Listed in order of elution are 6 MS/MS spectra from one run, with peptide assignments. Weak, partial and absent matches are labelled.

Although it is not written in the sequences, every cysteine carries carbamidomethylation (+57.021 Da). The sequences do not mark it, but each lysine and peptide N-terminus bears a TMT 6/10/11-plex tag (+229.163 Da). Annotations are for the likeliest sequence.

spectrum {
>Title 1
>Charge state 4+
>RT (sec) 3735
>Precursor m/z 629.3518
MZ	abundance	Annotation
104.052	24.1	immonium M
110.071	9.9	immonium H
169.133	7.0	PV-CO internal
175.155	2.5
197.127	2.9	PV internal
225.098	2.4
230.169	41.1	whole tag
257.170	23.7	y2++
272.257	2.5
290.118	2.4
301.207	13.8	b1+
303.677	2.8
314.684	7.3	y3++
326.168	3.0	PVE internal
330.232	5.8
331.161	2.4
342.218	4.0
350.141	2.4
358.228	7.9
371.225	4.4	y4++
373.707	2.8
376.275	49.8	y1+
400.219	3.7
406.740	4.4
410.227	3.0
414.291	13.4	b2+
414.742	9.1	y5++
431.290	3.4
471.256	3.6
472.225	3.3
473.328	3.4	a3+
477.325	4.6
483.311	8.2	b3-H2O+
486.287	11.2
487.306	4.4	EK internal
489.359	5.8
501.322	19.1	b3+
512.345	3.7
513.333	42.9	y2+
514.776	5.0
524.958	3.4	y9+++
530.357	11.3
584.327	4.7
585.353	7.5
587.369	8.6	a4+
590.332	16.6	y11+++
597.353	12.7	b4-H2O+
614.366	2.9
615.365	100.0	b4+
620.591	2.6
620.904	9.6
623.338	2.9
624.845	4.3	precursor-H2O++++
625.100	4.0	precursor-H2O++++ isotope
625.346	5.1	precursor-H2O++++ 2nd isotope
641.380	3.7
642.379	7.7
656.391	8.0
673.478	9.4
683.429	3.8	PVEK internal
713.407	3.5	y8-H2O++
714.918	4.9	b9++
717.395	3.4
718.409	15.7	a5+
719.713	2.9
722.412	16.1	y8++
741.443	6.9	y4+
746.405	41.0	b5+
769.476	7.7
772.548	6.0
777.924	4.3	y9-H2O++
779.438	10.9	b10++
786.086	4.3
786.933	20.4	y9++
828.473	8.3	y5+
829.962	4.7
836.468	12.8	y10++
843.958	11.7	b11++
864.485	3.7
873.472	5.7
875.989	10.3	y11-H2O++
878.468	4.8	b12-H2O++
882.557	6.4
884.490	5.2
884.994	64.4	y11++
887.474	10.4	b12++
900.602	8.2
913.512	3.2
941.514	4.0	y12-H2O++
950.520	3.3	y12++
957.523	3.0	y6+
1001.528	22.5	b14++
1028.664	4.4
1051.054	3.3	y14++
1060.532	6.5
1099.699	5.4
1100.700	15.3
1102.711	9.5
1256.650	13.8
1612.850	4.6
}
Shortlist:
1. AISNMPVEKEESLDHK, probability 0.99

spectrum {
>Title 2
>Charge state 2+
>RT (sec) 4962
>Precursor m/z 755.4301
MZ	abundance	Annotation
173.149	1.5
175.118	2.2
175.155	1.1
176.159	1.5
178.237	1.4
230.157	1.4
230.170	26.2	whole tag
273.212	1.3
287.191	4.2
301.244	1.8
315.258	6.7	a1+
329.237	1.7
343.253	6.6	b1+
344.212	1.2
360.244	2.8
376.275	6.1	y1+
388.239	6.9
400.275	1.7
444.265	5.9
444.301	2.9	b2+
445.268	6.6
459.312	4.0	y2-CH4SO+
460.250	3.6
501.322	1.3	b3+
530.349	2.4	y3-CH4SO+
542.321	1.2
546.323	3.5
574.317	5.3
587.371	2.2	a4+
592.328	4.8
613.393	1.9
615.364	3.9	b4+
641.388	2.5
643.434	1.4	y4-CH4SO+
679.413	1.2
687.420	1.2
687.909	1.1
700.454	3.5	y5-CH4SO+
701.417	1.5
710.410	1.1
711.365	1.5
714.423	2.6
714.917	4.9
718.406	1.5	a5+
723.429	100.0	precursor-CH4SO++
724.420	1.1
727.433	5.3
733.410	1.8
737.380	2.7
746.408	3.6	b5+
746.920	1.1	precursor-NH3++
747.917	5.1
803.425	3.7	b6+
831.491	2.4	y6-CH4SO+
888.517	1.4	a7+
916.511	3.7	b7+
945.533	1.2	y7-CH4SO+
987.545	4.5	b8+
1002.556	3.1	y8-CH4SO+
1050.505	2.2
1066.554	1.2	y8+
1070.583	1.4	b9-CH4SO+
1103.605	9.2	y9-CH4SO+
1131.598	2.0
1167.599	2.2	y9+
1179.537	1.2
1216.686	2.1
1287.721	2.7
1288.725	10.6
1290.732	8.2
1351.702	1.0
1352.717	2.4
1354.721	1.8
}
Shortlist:
1. ITGNMGLAM(ox)K, probability 0.90

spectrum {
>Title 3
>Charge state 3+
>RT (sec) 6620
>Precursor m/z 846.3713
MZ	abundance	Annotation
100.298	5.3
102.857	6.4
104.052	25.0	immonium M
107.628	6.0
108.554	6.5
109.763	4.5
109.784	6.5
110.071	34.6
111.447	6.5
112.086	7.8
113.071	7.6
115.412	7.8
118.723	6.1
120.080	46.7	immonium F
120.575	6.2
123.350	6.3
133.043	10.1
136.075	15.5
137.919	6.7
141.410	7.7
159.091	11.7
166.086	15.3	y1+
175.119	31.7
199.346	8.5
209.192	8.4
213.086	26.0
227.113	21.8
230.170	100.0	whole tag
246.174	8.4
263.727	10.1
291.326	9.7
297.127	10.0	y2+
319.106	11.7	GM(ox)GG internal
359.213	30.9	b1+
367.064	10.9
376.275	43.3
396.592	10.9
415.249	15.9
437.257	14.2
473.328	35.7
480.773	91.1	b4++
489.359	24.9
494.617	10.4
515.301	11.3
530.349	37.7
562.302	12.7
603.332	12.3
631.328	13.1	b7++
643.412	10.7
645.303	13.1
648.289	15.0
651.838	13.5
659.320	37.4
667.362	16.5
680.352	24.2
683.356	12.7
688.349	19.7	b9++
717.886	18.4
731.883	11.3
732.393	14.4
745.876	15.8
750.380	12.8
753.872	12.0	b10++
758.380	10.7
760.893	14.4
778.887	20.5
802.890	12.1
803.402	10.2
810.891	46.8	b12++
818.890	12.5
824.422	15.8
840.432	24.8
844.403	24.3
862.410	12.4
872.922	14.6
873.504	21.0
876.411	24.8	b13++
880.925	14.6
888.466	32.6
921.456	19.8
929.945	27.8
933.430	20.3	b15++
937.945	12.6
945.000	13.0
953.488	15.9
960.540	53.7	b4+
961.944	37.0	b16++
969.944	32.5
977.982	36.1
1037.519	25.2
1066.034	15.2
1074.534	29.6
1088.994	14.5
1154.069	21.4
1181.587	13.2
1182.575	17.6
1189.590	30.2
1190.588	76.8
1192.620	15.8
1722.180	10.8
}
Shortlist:
1. EEKDPGM(ox)GGMGGMGGGM(ox)GGGMF, probability 0.55
2. EEKDPGMGGM(ox)GGMGGGM(ox)GGGMF, probability 0.20
3. EEKDPGM(ox)GGMGGMGGGMGGGM(ox)F, probability 0.10
4. EEKDPGMGGMGGM(ox)GGGM(ox)GGGMF, probability 0.05

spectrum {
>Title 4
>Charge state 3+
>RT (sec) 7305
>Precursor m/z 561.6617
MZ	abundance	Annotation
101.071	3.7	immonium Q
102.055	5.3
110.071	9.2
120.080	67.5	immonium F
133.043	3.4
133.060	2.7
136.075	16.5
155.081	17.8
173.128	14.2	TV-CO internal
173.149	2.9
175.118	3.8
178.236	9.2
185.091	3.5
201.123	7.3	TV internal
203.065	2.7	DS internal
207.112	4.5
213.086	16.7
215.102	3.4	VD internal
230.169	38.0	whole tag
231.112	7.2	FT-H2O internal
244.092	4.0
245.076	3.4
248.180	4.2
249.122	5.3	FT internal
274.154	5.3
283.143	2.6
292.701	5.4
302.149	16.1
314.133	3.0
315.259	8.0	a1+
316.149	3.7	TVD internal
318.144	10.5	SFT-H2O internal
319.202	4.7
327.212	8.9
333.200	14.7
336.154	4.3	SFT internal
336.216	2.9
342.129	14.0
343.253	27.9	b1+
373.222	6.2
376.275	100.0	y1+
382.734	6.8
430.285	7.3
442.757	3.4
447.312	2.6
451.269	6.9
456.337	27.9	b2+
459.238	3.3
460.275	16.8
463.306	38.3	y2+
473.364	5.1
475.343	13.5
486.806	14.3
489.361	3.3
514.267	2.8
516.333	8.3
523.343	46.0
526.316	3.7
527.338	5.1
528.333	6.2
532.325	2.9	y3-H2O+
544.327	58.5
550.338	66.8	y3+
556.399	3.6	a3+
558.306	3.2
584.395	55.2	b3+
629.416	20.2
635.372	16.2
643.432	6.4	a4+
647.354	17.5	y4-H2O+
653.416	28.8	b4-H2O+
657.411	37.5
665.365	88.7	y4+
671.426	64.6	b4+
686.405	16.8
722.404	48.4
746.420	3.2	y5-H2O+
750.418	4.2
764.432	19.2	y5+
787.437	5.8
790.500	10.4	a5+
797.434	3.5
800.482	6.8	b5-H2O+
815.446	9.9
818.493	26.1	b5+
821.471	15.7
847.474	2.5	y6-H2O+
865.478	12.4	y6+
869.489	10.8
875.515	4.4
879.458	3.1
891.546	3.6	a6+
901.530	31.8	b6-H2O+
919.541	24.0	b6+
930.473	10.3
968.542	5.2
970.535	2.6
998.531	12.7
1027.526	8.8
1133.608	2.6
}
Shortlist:
1. ILQSFTVDSSK, probability 0.99

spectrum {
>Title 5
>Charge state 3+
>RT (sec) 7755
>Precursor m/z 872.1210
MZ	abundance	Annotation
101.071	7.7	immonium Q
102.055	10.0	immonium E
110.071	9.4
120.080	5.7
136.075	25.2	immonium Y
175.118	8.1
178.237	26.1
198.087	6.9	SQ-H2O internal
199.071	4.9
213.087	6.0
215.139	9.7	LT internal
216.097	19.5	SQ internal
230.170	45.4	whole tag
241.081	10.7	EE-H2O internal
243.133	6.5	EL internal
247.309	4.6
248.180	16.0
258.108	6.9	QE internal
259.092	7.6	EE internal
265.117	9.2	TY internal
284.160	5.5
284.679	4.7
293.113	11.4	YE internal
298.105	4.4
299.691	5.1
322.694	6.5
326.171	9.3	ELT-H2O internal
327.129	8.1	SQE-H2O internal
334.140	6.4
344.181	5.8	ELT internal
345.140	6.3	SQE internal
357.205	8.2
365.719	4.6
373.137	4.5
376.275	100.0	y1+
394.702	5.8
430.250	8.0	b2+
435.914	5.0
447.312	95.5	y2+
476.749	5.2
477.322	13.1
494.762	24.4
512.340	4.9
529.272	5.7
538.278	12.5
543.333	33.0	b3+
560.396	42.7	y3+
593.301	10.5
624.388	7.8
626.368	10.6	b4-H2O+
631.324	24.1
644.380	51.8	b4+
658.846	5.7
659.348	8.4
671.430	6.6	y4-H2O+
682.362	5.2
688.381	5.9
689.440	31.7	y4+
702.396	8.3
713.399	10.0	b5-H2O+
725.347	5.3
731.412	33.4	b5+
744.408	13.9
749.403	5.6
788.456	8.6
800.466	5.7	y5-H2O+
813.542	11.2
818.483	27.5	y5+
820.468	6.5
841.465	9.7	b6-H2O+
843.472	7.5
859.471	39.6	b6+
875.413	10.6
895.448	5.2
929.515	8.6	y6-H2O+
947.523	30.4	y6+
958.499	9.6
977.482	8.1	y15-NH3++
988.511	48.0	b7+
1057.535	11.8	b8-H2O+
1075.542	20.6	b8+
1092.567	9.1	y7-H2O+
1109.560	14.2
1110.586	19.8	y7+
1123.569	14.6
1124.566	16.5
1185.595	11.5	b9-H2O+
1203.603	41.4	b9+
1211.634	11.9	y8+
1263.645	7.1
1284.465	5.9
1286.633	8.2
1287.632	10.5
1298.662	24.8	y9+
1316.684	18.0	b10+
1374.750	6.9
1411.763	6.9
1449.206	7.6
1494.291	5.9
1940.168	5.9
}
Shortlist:
1. AELTSQESQISTYEEELAK, probability 0.99

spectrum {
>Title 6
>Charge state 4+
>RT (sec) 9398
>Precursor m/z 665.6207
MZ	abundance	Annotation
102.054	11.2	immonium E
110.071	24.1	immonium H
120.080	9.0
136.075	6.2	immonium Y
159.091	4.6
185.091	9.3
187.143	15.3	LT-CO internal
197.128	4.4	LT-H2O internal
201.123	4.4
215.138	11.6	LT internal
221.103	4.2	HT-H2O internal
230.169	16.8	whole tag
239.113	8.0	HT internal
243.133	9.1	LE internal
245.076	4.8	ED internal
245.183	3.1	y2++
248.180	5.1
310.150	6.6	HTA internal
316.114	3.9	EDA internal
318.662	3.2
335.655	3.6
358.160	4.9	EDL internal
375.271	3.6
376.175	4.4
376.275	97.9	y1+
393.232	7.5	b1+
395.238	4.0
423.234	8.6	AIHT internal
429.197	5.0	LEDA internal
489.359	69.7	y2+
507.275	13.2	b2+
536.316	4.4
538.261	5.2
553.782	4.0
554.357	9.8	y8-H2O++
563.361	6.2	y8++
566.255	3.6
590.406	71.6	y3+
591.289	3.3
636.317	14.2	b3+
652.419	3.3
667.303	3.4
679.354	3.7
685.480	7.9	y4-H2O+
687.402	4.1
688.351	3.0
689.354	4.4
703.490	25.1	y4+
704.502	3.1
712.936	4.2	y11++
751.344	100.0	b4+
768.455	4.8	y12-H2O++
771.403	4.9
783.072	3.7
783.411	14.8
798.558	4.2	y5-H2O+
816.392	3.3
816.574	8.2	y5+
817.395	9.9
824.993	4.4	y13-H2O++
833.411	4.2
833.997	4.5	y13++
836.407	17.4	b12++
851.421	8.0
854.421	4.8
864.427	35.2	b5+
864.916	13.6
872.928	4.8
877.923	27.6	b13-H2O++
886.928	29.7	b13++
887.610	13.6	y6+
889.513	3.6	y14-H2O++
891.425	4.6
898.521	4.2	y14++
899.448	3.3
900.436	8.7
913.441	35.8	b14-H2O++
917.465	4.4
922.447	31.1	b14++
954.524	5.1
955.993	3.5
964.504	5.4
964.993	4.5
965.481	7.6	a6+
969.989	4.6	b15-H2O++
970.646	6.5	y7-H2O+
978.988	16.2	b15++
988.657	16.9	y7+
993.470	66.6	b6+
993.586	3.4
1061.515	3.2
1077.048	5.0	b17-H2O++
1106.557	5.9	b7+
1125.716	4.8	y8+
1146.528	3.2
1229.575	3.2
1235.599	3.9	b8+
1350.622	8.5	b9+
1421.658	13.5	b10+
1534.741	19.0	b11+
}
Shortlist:
1. YNEDLELEDAIHTAILTLK, probability 0.99

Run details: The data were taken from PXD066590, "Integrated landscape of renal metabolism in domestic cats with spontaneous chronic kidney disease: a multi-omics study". Species sampled: Felis catus. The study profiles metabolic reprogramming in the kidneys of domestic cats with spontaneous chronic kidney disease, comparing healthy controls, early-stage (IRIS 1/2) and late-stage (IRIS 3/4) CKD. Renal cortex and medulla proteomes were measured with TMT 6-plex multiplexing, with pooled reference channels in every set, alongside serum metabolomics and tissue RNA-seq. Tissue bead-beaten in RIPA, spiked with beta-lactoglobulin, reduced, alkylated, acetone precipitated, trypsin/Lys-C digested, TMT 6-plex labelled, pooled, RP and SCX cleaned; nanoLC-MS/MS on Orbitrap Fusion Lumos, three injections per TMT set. Experimental condition: material: kidney cortex. Proteins were cut into peptides with trypsin. Mass spectrometer used: Orbitrap Fusion Lumos.